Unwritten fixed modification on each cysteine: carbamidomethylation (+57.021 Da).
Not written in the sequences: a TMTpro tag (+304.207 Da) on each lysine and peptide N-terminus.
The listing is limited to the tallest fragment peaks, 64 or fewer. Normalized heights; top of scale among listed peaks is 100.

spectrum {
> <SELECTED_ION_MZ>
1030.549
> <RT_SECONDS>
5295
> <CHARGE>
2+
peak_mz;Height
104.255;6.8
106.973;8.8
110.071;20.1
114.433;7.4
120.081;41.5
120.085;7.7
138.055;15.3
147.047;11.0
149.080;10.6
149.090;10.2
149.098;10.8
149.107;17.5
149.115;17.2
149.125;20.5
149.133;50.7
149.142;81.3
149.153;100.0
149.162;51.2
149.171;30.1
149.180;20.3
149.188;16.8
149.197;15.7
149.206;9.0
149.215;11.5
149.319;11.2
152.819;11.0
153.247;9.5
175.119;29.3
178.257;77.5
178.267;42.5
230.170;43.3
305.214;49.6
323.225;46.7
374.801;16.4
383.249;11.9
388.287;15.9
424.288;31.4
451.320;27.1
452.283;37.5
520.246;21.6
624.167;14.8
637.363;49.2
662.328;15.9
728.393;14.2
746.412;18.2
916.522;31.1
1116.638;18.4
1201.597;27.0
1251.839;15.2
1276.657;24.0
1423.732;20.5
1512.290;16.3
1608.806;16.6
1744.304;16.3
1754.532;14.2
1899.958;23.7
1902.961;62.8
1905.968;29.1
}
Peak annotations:
175.12 → y1 +R
520.25 → y5
746.41 → y7 +LI
916.52 → y9 +GI
1116.64 → y11 +TV
1276.66 → y12 +C
1423.73 → y13 +F
1608.81 → y15 +GQ
452.28 → b1 +F
637.36 → b3 +GQ
1201.60 → b8
424.29 → a1
120.08 → F immonium
305.21 → tag ion
Match: FGQFCTVGILINSGSR
ID confidence: 0.99
PTMs: only the fixed ones | Monoisotopic mass: 2059.0845 Da | Intensity explained: 28% | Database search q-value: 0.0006 | Organism: Mus musculus | Observed mass: 2059.083 Da | Residues whose order the peaks leave open: G2-Q3, T6-V7, N12-S15

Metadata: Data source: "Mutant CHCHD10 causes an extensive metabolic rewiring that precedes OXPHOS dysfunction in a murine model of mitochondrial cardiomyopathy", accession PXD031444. Organism: Mus musculus. Sample details: material: heart. The peptides come from proteins digested with trypsin. The mass spectrometer used was Orbitrap Fusion Lumos, with HCD as the fragmentation method.